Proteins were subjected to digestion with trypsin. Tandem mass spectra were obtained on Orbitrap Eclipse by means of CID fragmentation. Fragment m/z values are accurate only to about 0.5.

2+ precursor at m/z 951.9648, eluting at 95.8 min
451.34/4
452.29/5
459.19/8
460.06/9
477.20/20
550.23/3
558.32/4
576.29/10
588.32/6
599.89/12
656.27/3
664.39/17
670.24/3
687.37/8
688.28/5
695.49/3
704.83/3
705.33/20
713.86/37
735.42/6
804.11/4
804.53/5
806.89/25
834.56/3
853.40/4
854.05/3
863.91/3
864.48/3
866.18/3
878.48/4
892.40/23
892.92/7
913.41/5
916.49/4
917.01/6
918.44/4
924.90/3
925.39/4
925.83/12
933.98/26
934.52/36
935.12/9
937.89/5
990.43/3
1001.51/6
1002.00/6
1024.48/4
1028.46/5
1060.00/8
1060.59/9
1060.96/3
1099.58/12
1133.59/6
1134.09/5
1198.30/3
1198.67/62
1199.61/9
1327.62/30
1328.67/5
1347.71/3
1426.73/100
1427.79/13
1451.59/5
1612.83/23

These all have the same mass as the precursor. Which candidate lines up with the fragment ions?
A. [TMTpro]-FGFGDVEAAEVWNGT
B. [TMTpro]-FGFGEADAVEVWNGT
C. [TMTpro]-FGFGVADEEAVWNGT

It is B, [TMTpro]-FGFGEADAVEVWNGT.

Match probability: 99%
Peaks accounted for:
477.20: y4
576.29: y5
705.33: y6
804.53: y7
990.43: y9
1451.59: y14
452.29: b1
656.27: b3
913.41: b6
1028.46: b7
1099.58: b8
1198.67: b9
1327.62: b10
1426.73: b11
1612.83: b12
459.19: y4-H2O
558.32: y5-H2O
687.37: y6-H2O
695.49: b4-H2O
1199.61: b9 13C
1328.67: b10 13C
1427.79: b11 13C